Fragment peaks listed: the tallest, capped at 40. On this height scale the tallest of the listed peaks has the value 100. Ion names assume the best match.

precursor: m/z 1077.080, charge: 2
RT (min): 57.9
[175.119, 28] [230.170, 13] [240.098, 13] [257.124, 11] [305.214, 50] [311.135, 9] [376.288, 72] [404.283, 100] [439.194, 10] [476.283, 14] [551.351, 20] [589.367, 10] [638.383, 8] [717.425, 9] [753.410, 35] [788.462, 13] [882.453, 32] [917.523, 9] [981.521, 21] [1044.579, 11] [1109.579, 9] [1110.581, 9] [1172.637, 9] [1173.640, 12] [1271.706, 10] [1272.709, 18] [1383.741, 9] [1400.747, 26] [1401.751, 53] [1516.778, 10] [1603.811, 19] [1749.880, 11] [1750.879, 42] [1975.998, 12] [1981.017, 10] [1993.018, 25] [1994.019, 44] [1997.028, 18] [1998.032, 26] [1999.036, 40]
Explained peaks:
y1 +R 175.119
y4 +STI 476.283
y5 +L 589.367
y6 +Q 717.425
y7 +A 788.462
y9 +QQ 1044.579
y10 +Q 1172.637
y11 +V 1271.706
y12 +E 1400.747
y15 +FSD 1749.880
b1 +[TMTpro]-V 404.283
b2 +F 551.351
b3 +S 638.383
b4 +D 753.410
b5 +E 882.453
b6 +V 981.521
b7 +Q 1109.579
a1 376.288
internal QQ 257.124
cleaved tag 305.214
b7 M+1 1110.581
y10 M+1 1173.640
Possible identities:
* [TMTpro]-VFSDEVQQQAQLSTIR (confidence 0.99)
Modified residues: a TMTpro tag on the N-terminus
Measured neutral mass: 2152.145 Da
Residues the ladder does not order: S13-I15

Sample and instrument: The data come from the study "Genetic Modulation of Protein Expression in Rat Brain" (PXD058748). Organism: Rattus norvegicus. Conditions of this sample: material: whole brain. Digestion of the proteins employed trypsin. The measurements used Orbitrap Fusion as the mass spectrometer and HCD for fragmentation.